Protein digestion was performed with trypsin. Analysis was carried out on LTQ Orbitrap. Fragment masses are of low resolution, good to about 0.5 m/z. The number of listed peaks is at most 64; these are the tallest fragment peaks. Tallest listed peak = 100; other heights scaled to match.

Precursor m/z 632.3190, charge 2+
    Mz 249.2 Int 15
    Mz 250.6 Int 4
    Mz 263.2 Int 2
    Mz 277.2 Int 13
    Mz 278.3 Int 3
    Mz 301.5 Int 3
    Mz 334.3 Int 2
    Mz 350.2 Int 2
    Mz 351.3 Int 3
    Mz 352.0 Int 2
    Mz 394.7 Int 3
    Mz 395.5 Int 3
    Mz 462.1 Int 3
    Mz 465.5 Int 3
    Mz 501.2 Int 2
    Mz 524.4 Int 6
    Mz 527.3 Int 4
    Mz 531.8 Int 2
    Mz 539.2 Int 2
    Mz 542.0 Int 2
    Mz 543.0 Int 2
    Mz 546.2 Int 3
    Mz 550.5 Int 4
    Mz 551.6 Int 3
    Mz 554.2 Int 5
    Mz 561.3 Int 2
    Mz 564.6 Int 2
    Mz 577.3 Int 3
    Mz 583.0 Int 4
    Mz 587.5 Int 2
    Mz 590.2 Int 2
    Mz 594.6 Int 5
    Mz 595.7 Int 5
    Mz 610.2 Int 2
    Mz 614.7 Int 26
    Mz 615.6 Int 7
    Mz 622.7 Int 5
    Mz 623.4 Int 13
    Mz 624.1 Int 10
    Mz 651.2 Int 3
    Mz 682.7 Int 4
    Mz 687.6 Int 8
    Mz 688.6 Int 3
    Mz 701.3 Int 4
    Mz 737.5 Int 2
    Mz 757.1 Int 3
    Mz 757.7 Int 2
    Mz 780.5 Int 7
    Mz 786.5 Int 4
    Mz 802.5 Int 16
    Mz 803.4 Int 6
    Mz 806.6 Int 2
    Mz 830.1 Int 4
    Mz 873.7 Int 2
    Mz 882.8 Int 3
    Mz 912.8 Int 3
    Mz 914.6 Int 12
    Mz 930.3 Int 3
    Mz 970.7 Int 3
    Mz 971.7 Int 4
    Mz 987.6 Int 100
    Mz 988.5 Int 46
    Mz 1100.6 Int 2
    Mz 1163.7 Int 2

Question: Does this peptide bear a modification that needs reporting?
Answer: Yes, the peptide carries a heavy SILAC label on R10.

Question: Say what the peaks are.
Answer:
249.2: a2
277.2: b2
334.3: b3
395.5: y3
524.4: y4
577.3: b5
623.4: p-H2O++
687.6: y5
688.6: y5 13C
802.5: y6
803.4: y6 13C
987.6: y8
988.5: y8 13C
1100.6: y9

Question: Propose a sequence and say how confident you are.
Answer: YLGQDYETLR(+6), secure

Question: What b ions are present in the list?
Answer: b2, b3 and b5.

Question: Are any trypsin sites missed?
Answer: None.